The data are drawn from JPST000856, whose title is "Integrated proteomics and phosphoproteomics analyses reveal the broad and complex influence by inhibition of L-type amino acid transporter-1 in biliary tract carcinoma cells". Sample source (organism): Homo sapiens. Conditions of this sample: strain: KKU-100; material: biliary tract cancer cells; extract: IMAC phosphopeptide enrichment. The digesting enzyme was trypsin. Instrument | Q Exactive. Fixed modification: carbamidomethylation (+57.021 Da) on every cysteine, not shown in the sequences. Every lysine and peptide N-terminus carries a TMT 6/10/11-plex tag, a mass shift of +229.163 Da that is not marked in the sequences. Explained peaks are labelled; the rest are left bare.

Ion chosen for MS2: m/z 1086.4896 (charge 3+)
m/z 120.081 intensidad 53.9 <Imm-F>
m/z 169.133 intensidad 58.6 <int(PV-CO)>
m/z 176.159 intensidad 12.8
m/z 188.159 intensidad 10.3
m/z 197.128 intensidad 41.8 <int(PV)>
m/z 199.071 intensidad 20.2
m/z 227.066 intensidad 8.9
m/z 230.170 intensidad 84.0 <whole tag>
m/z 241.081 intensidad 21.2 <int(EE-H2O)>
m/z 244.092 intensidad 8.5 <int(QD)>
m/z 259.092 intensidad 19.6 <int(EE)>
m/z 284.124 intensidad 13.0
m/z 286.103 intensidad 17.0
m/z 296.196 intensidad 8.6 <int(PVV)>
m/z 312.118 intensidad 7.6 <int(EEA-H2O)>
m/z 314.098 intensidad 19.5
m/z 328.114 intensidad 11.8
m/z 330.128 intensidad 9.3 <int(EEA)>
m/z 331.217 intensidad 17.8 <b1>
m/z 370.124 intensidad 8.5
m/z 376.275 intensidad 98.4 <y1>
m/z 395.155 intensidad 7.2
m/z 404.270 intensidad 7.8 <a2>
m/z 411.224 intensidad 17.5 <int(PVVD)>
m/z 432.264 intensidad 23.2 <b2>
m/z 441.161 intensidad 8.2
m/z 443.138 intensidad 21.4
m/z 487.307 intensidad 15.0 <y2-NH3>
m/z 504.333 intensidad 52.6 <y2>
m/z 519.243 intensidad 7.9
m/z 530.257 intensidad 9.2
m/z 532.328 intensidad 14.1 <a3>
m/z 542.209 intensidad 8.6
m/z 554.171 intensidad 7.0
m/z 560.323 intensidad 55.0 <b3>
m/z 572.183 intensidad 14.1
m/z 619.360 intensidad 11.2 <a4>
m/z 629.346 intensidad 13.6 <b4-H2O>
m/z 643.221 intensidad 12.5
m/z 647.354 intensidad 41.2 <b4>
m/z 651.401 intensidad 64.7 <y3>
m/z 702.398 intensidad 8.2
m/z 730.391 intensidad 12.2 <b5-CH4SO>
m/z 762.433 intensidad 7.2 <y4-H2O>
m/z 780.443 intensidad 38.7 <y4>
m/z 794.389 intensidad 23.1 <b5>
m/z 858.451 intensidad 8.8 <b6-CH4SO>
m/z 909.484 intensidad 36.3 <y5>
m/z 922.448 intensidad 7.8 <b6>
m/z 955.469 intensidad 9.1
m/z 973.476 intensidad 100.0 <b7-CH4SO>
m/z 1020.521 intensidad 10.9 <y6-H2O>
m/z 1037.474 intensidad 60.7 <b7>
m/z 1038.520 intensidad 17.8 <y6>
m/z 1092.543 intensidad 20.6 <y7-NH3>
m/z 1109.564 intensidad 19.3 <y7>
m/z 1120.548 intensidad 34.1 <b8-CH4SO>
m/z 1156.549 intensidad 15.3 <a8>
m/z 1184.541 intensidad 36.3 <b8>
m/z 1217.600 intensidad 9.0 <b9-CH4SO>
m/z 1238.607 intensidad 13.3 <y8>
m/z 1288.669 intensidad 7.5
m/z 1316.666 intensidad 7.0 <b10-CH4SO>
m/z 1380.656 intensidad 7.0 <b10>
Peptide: TTQSM[+15.9949]QDFPVVDS[+79.9663]EEEAEEEFQK
Posterior probability: 0.99
PTMs: oxidation on M5 and phosphorylation on S13
Molecular formula: C130[13C]8H212N29[15N]2O55PS
Monoisotopic mass: 3256.4412 Da
Precursor error: +1.8 ppm
Cleavages seen: 17 of 22
From protein: Tuftelin-interacting protein 11 (TFIP11, Q9UBB9)
Neutral mass: 3256.447 Da
Residues the ladder does not order: P9-V10, V11-E15